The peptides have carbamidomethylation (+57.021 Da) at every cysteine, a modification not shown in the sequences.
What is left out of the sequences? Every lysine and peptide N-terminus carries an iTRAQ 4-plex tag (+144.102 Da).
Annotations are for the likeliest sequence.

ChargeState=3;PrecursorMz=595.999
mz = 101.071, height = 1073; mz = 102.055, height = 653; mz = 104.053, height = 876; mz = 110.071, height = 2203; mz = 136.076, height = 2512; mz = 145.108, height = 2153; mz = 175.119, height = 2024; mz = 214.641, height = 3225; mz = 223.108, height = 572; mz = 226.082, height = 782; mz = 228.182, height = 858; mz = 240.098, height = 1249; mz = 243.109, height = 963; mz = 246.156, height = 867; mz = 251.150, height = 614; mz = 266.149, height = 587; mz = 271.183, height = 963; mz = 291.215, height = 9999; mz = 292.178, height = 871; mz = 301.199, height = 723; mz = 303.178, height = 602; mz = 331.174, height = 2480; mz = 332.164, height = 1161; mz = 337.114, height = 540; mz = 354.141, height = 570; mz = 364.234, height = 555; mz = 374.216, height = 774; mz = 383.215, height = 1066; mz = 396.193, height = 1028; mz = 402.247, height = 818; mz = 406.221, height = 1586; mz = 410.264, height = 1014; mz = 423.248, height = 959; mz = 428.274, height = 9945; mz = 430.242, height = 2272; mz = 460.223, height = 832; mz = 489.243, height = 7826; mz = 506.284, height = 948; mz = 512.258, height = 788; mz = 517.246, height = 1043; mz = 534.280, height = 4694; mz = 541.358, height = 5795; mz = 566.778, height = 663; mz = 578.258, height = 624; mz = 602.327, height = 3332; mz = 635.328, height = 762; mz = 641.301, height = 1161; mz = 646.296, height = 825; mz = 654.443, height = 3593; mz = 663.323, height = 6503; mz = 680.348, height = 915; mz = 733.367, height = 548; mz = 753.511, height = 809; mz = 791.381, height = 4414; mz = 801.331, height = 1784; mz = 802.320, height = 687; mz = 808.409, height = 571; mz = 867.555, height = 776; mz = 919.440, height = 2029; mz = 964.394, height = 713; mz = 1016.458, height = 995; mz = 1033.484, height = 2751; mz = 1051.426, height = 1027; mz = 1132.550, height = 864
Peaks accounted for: 291.215 [y1 +K]; 428.274 [y2 +H]; 214.641 [y2(2+)]; 541.358 [y3 +L]; 271.183 [y3(2+)]; 654.443 [y4 +I]; 753.511 [y5 +V]; 867.555 [y6 +N]; 292.178 [b1 +F]; 406.221 [b2 +N]; 534.280 [b3 +Q]; 663.323 [b4 +E]; 791.381 [b5 +Q]; 919.440 [b6 +Q]; 1033.484 [b7 +N]; 1132.550 [b8 +V]; 410.264 [y2-H2O]; 646.296 [b4-NH3]; 1016.458 [b7-NH3]; 506.284 [a3]; 635.328 [a4]; 243.109 [internal-NQ]; 251.150 [internal-LH]; 364.234 [internal-ILH]; 101.071 [imm Q]; 102.055 [imm E]; 110.071 [imm H]; 145.108 [whole tag]
Ranked matches:
1. FNQEQQNVILHK: 0.99
Elemental formula: C74[13C]6H128N22[15N]2O22 | Calculated monoisotopic mass: 1784.9777 Da | Explained intensity: 61% | Bonds covered: 11 of 11 | From protein: Cation channel sperm-associated protein 4 (Catsper4, Q8BVN3) | Protein positions: 385-396 | Residues the ladder does not order: none

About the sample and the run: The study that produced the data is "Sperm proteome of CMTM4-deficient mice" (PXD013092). The sample material stems from Mus musculus. Recorded for this sample: material: sperm; itraq mix: Cmtm4 knockout and wild type. Proteolysis was carried out with trypsin. Acquisition instrument: Q Exactive.